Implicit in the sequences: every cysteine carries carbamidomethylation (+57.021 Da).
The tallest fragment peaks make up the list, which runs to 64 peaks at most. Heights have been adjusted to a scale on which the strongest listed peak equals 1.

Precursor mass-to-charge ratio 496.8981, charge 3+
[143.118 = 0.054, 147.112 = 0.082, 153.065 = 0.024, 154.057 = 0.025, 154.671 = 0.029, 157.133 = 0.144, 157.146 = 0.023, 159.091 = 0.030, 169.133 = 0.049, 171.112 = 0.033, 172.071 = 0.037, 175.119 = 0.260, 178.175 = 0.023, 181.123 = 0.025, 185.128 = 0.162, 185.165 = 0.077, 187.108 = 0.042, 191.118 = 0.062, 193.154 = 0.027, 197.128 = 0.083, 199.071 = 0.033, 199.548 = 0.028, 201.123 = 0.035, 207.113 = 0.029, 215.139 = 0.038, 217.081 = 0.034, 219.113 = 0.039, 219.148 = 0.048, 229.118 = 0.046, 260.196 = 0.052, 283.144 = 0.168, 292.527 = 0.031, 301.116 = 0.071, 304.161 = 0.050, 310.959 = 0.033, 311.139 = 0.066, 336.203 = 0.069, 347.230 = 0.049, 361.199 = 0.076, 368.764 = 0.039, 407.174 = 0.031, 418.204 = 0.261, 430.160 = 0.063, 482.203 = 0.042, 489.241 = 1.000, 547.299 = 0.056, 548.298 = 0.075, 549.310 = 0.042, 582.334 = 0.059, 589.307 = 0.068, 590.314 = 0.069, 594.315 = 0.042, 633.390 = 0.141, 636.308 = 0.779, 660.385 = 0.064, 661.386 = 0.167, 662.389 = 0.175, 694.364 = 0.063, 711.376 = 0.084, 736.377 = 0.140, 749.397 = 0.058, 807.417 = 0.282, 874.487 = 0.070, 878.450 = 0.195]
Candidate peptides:
1. YFNGEELFANER	0.99
Formula: C67H93N17O22; Bond coverage: 8 of 11; Species: Bdellovibrio bacteriovorus; Residues the ladder does not order: Y1-F2, N3-G4
Peak assignments: y1 at 175.119, y2 at 304.161, y3 at 418.204, y4 at 489.241, y5 at 636.308, y6 at 749.397, b2 at 311.139, b4 at 482.203, b3-H2O at 407.174, a2 at 283.144, int NG at 172.071, int FA-CO at 191.118, int FA at 219.113, int NGE at 301.116, int NGEE at 430.160

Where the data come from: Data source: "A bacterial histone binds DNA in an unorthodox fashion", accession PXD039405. The sample: organism: Bdellovibrio bacteriovorus; material: cells; extract: whole cell extract; method: Q Exactive, HCD, 120 min gradient. Cleavage enzyme: trypsin. Fragmentation = HCD.